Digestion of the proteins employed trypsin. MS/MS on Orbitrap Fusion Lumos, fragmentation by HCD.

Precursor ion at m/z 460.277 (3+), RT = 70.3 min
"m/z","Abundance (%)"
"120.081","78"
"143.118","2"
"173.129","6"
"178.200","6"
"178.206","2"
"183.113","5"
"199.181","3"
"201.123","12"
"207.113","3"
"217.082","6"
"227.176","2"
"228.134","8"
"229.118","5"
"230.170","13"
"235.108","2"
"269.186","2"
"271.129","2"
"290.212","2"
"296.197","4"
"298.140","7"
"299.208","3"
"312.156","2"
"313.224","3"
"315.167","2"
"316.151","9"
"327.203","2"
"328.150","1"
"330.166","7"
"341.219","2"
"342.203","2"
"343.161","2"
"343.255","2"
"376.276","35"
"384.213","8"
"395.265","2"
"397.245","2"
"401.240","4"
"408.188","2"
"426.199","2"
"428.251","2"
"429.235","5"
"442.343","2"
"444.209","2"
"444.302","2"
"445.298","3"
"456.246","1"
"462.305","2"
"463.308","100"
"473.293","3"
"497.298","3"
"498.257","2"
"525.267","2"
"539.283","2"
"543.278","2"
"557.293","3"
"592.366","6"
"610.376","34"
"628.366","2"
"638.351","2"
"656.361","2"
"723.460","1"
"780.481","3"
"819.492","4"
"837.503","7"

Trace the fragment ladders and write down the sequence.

The precursor ion (m/z 460.277, charge 3+) has a neutral mass of 1377.809 Da.

y ions, from the C-terminus, starting at water plus a proton (19.018):
y1 376.276: +357.258 = K(+229.16)
y2 463.308: +87.032 = S
y3 610.376: +147.068 = F
y4 723.460: +113.084 = L/I
y5 780.481: +57.021 = G
y6 837.503: +57.022 = G
From the final y ion to the whole peptide (MH+): 541.31 = a gap that this step does not resolve

Here is the b series, read from the N-terminus and starting from a proton (1.007):
b2 201.123: +200.116 = a gap consistent with L/I + S, or T + V
b3 316.151: +115.028 = D
b4 429.235: +113.084 = L/I
b ion 656.361: +227.126 = a gap consistent with A + R, or L/I + N, or Q + V

b 429.235 plus y 837.503 differs from the neutral mass plus two protons by 113.09 = L/I

Putting the steps together: [gap 200.116]DLLGGLFSK[TMT6plex]. This is not a full sequence. L stands for leucine or isoleucine, which have the same mass.

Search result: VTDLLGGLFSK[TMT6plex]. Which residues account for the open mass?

- VT: calculated 200.116, observed 200.116
Total: 1377.807 Da calculated, 1377.809 Da from the precursor.

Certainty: 0.99
Labelled peaks:
463.308,y2
120.081,imm. F
376.276,y1
610.376,y3
230.170,intact tag
201.123,b2
316.151,b3
228.134,int LGG
837.503,y6
330.166,int TDL
298.140,b3-H2O
592.366,y3-H2O
217.082,int TD
173.129,a2
229.118,int DL
429.235,b4
183.113,b2-H2O
401.240,a4
819.492,y6-H2O
199.181,int LL-CO
207.113,int FS-CO
445.298,y2-H2O
780.481,y5
227.176,int LL
638.351,b7-H2O
235.108,int FS
656.361,b7
342.203,int DLL
628.366,a7
312.156,int TDL-H2O
341.219,int LLGG
723.460,y4